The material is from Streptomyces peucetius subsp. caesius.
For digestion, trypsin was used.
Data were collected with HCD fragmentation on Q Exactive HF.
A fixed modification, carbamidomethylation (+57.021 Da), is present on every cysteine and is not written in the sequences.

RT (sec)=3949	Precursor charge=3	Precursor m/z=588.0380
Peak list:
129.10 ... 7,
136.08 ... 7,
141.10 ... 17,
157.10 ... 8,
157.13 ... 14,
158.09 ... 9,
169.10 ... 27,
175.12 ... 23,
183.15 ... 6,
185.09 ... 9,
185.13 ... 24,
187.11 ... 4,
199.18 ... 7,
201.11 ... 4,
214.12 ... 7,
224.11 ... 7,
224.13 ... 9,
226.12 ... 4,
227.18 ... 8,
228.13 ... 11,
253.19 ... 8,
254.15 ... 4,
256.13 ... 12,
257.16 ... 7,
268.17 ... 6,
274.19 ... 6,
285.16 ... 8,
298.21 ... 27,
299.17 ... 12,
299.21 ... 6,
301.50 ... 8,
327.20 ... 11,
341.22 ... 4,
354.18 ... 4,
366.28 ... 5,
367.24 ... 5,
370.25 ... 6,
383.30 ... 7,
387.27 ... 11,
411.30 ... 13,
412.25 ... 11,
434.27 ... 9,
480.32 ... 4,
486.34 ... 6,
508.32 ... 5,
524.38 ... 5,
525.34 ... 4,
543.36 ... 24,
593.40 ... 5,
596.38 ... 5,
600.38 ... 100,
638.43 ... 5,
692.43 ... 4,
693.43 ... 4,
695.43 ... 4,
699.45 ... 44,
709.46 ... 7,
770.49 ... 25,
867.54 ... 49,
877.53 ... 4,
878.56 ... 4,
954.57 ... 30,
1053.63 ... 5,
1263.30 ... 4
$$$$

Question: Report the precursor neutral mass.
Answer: The calculation (m/z − 1.00728) × 3 returns 1761.092 Da.

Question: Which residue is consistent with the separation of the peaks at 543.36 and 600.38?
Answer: Here the gap is 57.02, a match for glycine (G) with its residue mass of 57.02.

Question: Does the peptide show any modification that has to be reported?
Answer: Negative.

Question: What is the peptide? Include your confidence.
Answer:
  LALLLNAVSPAVGGVLVR (prob. 99%)

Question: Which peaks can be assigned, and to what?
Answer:
* 175.12 = y1
* 274.19 = y2
* 387.27 = y3
* 486.34 = y4
* 543.36 = y5
* 600.38 = y6
* 699.45 = y7
* 770.49 = y8
* 867.54 = y9
* 434.27 = y9²⁺
* 954.57 = y10
* 1053.63 = y11
* 185.13 = b2
* 298.21 = b3
* 411.30 = b4
* 524.38 = b5
* 638.43 = b6
* 709.46 = b7
* 158.09 = y1-NH3
* 257.16 = y2-NH3
* 370.25 = y3-NH3
* 692.43 = b7-NH3
* 157.13 = a2
* 383.30 = a4
* 129.10 = internal-VG-CO
* 141.10 = internal-PA-CO
* 157.10 = internal-VG
* 169.10 = internal-PA
* 185.09 = internal-SP
* 187.11 = internal-VS
* 199.18 = internal-LL-CO
* 214.12 = internal-VGG
* 227.18 = internal-LL
* 228.13 = internal-LN
* 256.13 = internal-SPA
* 268.17 = internal-PAV
* 285.16 = internal-NAV
* 299.17 = internal-LNA
* 327.20 = internal-GGVL
* 341.22 = internal-LLN
* 412.25 = internal-LLNA